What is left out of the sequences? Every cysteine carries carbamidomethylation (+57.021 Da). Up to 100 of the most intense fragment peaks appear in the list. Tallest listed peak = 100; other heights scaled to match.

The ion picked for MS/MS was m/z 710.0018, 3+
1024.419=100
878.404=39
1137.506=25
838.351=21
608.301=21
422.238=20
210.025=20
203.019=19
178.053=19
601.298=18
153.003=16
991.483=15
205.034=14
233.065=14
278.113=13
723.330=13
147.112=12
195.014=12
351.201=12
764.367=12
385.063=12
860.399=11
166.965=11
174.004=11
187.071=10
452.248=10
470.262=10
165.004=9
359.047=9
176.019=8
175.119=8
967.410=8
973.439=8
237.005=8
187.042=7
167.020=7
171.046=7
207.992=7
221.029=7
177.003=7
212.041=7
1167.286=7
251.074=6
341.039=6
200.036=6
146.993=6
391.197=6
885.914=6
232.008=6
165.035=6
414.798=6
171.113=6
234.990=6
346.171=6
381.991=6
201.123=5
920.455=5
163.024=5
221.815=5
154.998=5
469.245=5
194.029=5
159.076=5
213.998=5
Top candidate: TPASIMYNILGEDDGEAGFK
Assignment confidence: near certain
Chemical formula: C93H142N22O33S
Theoretical neutral mass: 2126.9830 Da
Error: +0.3 ppm
Intensity explained: 53%
Bond coverage: 13 of 19
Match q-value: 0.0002
Order taken from the database: T1-I5, G15-E16, G18-F19
Peak identities: y1+ = 147.112 | internal AS = 159.076 | a2+ = 171.113 | internal GE = 187.071 | internal SI = 201.123 | internal YN = 278.113 | y3+ = 351.201 | internal YNI = 391.197 | y4+ = 422.238 | b5-H2O+ = 452.248 | b5+ = 470.262 | b6+ = 601.298 | y6+ = 608.301 | y7+ = 723.330 | b7+ = 764.367 | y8+ = 838.351 | b8-H2O+ = 860.399 | b8+ = 878.404 | y9+ = 967.410 | b9+ = 991.483 | y10+ = 1024.419 | y11+ = 1137.506

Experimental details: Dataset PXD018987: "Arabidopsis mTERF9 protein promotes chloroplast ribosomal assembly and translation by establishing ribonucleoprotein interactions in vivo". Species sampled: Arabidopsis thaliana. Enzyme used for proteolysis: trypsin. Acquisition was done on Q Exactive.